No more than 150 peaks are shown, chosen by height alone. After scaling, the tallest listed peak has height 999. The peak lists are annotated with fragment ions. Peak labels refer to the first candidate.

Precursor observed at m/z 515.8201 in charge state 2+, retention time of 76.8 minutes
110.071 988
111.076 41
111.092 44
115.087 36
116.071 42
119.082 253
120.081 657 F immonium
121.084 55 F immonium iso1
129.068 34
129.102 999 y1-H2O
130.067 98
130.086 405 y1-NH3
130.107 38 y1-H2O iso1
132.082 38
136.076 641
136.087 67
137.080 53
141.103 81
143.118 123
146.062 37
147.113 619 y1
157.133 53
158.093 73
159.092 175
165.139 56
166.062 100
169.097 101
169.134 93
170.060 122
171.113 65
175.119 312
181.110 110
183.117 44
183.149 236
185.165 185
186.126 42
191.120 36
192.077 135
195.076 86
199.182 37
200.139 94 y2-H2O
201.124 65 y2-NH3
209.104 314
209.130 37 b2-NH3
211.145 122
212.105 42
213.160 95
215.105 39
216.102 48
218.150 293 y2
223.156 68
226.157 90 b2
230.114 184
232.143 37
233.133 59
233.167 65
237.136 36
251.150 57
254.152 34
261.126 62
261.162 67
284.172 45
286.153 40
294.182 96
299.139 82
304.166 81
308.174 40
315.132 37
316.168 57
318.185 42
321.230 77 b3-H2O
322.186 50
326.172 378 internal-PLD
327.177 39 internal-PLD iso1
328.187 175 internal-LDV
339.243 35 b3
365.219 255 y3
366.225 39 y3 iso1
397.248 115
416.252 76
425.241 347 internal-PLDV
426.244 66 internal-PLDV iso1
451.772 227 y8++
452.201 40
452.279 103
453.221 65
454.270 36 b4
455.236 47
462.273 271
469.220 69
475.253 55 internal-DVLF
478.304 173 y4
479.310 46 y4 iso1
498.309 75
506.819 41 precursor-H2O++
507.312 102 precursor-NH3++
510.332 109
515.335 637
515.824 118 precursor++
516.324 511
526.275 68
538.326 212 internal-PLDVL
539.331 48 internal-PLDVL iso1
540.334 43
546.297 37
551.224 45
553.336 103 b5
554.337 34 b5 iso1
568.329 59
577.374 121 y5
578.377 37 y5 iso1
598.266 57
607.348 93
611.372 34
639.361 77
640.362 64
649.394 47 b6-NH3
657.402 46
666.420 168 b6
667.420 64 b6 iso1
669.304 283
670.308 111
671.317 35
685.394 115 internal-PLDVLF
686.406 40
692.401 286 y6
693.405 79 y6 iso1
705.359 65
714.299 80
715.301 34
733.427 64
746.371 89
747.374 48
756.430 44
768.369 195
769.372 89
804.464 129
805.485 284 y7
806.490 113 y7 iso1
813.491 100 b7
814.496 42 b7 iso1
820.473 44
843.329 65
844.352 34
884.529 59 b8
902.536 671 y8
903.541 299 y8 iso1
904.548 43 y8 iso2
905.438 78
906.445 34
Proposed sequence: KPLDVLFAK
Confidence in the match: 0.99
Other contenders: nothing close
PTMs: none; Elemental formula: C50H83N11O12; Calculated monoisotopic mass: 1029.6223 Da; Error: +3.3 ppm; Share of listed intensity explained: 44%; Bond coverage: 8 of 8; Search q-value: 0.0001; Protein: Uncharacterized protein (778510, A0FDR2); Residues: 68-76; Precursor neutral mass: 1029.626 Da; Order taken from the database: none
Likely interfering peptide: AHIFGLHVAEYMR (3+, m/z 515.27): y1 175.119, b2 209.104, b3 322.186, b5 526.275, y4 598.266, b6 639.361, y5 669.304, y6 768.369, y7 905.438

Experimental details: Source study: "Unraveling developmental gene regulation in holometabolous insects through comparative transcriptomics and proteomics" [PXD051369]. Species of origin: Bombyx mori. Sample conditions: material: whole animal; time: egg, freshly laid (white); stage: egg. The proteins had been digested by trypsin. Run on Orbitrap Exploris 480, fragmented with HCD.